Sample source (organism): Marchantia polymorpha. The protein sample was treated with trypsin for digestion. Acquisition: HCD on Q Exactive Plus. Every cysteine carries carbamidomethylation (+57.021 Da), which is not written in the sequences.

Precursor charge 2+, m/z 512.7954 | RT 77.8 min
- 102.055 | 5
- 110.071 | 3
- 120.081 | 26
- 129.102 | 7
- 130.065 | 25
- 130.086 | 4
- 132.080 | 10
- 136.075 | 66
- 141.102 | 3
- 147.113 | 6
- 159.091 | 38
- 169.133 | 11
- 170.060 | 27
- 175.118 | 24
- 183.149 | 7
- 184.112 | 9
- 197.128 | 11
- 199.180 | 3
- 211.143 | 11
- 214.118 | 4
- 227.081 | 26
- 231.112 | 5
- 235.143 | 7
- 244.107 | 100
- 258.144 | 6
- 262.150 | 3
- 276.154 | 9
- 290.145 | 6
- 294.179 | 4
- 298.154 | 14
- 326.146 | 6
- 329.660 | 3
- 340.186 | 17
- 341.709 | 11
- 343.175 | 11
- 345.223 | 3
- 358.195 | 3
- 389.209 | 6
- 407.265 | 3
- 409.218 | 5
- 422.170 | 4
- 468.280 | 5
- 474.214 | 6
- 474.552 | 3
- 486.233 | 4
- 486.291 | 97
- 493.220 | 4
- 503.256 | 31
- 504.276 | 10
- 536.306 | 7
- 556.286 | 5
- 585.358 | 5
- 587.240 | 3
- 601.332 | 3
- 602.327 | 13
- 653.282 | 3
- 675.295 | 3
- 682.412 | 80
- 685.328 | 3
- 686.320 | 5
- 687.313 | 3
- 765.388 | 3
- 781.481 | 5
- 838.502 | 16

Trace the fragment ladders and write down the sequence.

A neutral mass of 1023.576 Da follows from the precursor at m/z 512.7954 with charge 2+.

Reading the y ions from the C-terminus, with water plus a proton (19.018) as the start:
y1 147.113: +128.095 = K
y2 276.154: +129.041 = E
y4 486.291: +210.137 = a gap that could be L/I + P
y5 585.358: +99.067 = V
y6 682.412: +97.054 = P
y7 781.481: +99.069 = V
y8 838.502: +57.021 = G
Gap from the last y ion to MH+: 186.08 = W

From a start of one proton (1.007), the b ions read from the N-terminal end:
b2 244.107: +243.100 = a gap that could be D + Q, or E + N, or G + W
b3 343.175: +99.068 = V

Together the steps give WGVPV[210.137]EK, with each open stretch written as its mass.

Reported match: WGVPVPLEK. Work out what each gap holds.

210.137 Da is PL, whose residues add up to 210.137.
Calculated mass 1023.575 Da; observed 1023.576 Da.

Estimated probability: 0.99
Identified fragments:
147.113 → y(1) +K
276.154 → y(2) +E
486.291 → y(4) +PL
585.358 → y(5) +V
682.412 → y(6) +P
341.709 → y(6)(2+)
781.481 → y(7) +V
838.502 → y(8) +G
244.107 → b(2) +WG
343.175 → b(3) +V
129.102 → y(1)-H2O
130.086 → y(1)-NH3
258.144 → y(2)-H2O
468.280 → y(4)-H2O
504.276 → p-NH3(2+)
169.133 → int VP-CO
183.149 → int PL-CO
197.128 → int VP
211.143 → int PL
294.179 → int PVP
340.186 → int PLE
407.265 → int PVPL
536.306 → int PVPLE
102.055 → immonium E
159.091 → immonium W